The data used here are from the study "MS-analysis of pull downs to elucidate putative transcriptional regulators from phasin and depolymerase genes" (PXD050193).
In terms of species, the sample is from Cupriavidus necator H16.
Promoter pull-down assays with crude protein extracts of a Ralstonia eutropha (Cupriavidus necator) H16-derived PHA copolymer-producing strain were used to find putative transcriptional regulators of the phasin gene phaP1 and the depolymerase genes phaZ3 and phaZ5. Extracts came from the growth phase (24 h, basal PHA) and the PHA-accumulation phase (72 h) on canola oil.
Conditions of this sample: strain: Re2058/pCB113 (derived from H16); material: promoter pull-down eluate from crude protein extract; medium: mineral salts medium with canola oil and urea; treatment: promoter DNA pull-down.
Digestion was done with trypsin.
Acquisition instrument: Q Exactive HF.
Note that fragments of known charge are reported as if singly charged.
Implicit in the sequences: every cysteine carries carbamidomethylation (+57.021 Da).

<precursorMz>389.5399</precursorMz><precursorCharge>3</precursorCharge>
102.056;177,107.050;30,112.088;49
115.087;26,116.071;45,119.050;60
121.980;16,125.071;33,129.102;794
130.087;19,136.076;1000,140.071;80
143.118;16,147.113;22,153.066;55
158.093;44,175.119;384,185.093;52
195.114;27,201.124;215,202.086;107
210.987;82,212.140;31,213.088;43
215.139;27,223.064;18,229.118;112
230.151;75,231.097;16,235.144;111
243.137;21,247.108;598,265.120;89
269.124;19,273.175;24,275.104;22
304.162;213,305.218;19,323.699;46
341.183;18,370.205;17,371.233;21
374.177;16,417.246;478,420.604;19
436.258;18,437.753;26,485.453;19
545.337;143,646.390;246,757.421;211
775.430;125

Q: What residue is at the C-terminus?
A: That is arginine (R).

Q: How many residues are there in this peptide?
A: A total of 9 residues.

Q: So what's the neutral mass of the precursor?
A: (m/z − 1.00728) × 3 = 1165.598 Da.

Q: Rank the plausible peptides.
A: EYVETKLER, probability 99%

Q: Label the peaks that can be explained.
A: 175.12: y1 +R, 304.16: y2 +E, 417.25: y3 +L, 545.34: y4 +K, 273.18: y4++, 646.39: y5 +T, 323.70: y5++, 775.43: y6 +E, 437.75: y7++ +V, 158.09: y1-NH3, 757.42: y6-H2O, 275.10: b2-H2O, 374.18: b3-H2O, 102.06: a1, 265.12: a2, 201.12: internal VE-CO, 212.14: internal TK-H2O, 213.09: internal ET-H2O, 229.12: internal VE, 230.15: internal TK, 231.10: internal ET, 112.09: imm R-NH3, 136.08: imm Y

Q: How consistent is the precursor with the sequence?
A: The expected m/z is 389.5399, making the error 0.0 ppm.